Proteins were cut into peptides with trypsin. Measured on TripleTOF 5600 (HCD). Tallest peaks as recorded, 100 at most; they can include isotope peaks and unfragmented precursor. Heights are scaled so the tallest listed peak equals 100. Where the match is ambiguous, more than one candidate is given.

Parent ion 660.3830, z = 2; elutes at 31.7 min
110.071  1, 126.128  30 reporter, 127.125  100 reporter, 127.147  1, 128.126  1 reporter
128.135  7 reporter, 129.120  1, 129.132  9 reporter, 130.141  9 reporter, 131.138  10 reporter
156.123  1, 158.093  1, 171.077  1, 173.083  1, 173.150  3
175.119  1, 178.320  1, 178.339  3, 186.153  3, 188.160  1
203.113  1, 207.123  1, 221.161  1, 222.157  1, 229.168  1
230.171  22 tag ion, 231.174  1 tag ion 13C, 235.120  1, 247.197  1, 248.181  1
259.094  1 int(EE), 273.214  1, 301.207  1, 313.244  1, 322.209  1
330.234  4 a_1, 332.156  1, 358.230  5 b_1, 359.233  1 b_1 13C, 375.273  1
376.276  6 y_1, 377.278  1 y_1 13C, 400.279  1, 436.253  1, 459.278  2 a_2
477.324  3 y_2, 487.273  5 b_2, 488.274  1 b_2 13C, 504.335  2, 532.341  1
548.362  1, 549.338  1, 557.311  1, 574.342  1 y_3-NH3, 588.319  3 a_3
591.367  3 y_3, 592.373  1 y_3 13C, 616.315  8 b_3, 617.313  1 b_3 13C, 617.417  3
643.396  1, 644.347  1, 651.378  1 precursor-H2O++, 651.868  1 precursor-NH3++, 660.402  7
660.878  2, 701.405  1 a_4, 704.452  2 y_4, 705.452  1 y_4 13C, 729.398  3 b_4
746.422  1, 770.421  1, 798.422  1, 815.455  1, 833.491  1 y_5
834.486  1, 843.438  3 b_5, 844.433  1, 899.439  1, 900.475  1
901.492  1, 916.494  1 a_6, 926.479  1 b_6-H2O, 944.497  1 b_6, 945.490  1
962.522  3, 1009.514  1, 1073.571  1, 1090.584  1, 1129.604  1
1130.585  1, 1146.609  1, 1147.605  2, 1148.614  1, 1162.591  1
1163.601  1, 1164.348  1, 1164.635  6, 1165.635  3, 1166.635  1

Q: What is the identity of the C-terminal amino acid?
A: That is lysine (K).

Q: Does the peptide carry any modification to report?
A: Yes; a TMT 6/10/11-plex tag on the N-terminus and a TMT 6/10/11-plex tag on K7.

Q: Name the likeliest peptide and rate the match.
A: (tmt)-QEELNTK(tmt) (confident)

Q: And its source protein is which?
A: Myosin light chain 3 (MYL3, P08590), residues 101 to 107.

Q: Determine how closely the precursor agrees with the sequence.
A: The m/z should be 660.3822 in theory, so the error is +1.2 ppm.